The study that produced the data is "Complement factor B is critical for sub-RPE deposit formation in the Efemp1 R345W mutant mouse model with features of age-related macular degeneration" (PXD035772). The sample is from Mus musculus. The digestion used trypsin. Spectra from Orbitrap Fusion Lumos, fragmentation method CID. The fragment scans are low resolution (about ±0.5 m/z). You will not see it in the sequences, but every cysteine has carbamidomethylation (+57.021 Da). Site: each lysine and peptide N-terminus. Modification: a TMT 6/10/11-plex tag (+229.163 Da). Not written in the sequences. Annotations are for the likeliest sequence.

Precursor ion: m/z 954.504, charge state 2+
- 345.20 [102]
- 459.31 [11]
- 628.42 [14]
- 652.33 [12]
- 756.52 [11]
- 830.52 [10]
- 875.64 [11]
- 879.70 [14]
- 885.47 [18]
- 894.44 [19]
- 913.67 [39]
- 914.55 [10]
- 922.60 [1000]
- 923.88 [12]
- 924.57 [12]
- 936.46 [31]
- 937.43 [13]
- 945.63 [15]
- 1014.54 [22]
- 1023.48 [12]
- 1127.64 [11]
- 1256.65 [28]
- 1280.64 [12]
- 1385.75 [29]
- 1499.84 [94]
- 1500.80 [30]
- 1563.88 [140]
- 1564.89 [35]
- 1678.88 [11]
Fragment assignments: {"652.33": "y3", "894.44": "y5", "1563.88": "y11", "345.20": "b1", "628.42": "b4", "885.47": "b6", "1014.54": "b7", "1127.64": "b8", "1256.65": "b9", "1385.75": "b10", "1564.89": "y11 M+1"}
Possible peptides: {"N[Deamidated]GLLQEELEEM[Oxidation]K": 0.99}
Modifications: deamidation on N1 and oxidation on M11
Monoisotopic mass: 1906.9963 Da
Intensity explained: 24%
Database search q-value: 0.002
Organism: Mus musculus
Order taken from the database: G2-L4, Q5-E6, M11-K12